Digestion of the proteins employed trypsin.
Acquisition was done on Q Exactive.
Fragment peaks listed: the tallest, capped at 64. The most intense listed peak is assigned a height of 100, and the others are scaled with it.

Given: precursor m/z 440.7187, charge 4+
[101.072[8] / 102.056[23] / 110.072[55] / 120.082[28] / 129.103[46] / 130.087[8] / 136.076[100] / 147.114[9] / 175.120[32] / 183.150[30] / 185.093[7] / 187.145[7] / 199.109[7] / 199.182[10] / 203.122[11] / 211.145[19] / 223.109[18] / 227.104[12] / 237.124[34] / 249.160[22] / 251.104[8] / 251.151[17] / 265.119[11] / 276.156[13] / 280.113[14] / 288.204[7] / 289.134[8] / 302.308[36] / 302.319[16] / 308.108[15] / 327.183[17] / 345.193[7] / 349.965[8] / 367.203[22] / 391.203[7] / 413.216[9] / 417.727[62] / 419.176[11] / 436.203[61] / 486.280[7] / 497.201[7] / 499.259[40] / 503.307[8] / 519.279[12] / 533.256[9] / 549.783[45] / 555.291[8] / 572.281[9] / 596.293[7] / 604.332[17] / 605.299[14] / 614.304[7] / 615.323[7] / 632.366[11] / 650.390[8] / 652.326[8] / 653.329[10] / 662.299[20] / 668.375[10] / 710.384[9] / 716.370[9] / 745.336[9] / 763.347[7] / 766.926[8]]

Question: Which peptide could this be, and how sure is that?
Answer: KC[+57.0215]FPETYTTEATRR, probability 0.99

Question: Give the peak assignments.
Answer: imm Y (136.08); y7++ (417.73); b3 (436.20); y9++ (549.78); y8++ (499.26); int TY-CO (237.12); y1 (175.12); imm F (120.08); imm E (102.06); y6++ (367.20); b5 (662.30); int C[+57.0215]F (308.11); y10-H2O++ (605.30); int C[+57.0215]F-CO (280.11); int PE (227.10); b3-NH3 (419.18); int TY (265.12); y6-NH3 (716.37); b6-H2O (745.34); b4 (533.26); b2 (289.13); y4 (503.31); y4-NH3 (486.28); int PE-CO (199.11); y5-NH3 (615.32); y10++ (614.30); b6 (763.35)

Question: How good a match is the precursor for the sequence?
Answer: The deviation from the calculated m/z of 440.7163 is +5.5 ppm.

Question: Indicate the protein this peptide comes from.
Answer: Bleomycin hydrolase (BLMH, A0AAA9S1Z8), residues 176 to 189.